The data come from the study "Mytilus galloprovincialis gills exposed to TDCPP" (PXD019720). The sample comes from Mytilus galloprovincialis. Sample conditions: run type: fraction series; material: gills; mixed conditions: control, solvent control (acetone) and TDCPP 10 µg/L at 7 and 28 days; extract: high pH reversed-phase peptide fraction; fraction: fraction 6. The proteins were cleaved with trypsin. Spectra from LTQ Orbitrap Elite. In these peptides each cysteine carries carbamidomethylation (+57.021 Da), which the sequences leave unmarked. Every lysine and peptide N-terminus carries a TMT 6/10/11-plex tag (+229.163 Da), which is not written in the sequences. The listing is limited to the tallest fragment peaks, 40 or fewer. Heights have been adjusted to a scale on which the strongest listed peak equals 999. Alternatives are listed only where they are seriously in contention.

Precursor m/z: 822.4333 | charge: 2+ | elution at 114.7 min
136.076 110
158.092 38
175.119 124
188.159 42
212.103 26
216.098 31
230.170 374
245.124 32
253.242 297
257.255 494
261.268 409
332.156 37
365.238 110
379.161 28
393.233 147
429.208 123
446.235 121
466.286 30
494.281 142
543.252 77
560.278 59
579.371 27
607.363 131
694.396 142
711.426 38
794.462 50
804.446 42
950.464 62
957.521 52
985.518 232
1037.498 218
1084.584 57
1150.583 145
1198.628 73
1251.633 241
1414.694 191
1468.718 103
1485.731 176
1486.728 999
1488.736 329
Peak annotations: 175.119: y1 +R, 446.235: y4 +PSS, 560.278: y5 +N, 950.464: y8 +QYV, 1037.498: y9 +S, 1150.583: y10 +L, 1251.633: y11 +T, 393.233: b1 +Y, 494.281: b2 +T, 607.363: b3 +L, 694.396: b4 +S, 985.518: b6 +QY, 1084.584: b7 +V, 1198.628: b8 +N, 158.092: y1-NH3, 245.124: y2-NH3, 332.156: y3-NH3, 429.208: y4-NH3, 543.252: y5-NH3, 804.446: b5-H2O, 365.238: a1, 466.286: a2, 579.371: a3, 957.521: a6, 212.103: internal NP, 216.098: internal SQ, 379.161: internal SQY, 136.076: Y immonium, 230.170: whole tag
Leading candidate: YTLSQYVNPSSR
ID confidence: 99%
Bond coverage: 8 of 11 | Measured neutral mass: 1642.852 Da